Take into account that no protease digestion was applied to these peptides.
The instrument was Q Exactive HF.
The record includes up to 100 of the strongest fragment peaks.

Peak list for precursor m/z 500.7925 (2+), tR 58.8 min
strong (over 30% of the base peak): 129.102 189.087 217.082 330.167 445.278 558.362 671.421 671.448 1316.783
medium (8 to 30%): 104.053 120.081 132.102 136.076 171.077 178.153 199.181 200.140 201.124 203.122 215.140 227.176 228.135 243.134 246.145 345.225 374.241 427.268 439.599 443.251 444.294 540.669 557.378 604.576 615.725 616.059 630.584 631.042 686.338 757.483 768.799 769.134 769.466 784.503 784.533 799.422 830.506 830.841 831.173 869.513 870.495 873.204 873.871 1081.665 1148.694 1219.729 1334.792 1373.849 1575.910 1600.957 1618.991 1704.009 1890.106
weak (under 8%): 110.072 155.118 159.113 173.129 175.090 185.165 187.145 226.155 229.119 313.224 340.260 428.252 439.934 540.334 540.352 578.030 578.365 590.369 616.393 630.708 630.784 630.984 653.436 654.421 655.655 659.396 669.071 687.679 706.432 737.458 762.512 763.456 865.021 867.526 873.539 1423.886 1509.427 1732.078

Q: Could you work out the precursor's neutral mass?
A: Using (m/z − 1.00728) × 2, the mass is 999.570 Da.

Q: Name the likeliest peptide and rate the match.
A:
  SEINIVGRI, confident

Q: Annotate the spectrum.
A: {"132.102": "y_1", "189.087": "a_2", "217.082": "b_2", "330.167": "b_3", "345.225": "y_3", "427.268": "y_4-NH3", "444.294": "y_4", "540.352": "y_5-NH3", "557.378": "y_5", "671.421": "y_6", "784.503": "y_7"}
Apparently also in the isolation window: SELLLAKNI/2 at m/z 500.81, with y_2 246.145, y_3 374.241, b_4 443.251, y_4 445.278, y_5 558.362, y_6 671.448, y_7 784.533, b_8 869.513